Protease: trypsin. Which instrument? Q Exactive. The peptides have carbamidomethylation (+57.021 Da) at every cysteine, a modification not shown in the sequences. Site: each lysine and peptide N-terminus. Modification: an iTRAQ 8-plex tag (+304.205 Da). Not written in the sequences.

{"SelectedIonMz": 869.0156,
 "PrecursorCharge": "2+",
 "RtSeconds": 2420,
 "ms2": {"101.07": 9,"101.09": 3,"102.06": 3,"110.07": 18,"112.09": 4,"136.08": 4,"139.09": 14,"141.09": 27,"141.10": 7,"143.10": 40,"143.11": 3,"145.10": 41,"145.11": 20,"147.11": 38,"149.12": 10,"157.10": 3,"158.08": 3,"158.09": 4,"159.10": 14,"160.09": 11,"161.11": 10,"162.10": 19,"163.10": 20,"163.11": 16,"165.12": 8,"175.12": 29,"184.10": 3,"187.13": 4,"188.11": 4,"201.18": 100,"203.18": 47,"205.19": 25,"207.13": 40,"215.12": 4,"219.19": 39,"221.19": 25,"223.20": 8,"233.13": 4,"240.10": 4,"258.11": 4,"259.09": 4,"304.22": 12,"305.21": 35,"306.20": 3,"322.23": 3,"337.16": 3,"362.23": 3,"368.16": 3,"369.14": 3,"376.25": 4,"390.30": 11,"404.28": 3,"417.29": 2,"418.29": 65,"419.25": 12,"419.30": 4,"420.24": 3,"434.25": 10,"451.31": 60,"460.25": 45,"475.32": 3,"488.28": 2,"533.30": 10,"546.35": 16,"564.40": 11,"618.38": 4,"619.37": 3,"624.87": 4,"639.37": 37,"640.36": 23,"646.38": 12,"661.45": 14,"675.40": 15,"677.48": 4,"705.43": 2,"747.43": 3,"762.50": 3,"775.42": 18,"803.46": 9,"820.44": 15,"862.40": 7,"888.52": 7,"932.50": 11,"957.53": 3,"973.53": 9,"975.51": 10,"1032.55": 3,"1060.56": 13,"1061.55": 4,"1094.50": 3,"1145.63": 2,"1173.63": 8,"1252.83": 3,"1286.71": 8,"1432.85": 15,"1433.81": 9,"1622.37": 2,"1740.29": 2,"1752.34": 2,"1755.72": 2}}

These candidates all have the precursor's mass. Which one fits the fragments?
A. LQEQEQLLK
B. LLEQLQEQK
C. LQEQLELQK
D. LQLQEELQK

Candidate A.

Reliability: confident
Peak assignments:
101.07: Imm-Q
102.06: Imm-E
390.30: a1
418.29: b1
451.31: y1
546.35: b2
564.40: y2
675.40: b3
677.48: y3
803.46: b4
932.50: b5
1060.56: b6
1173.63: b7
1286.71: b8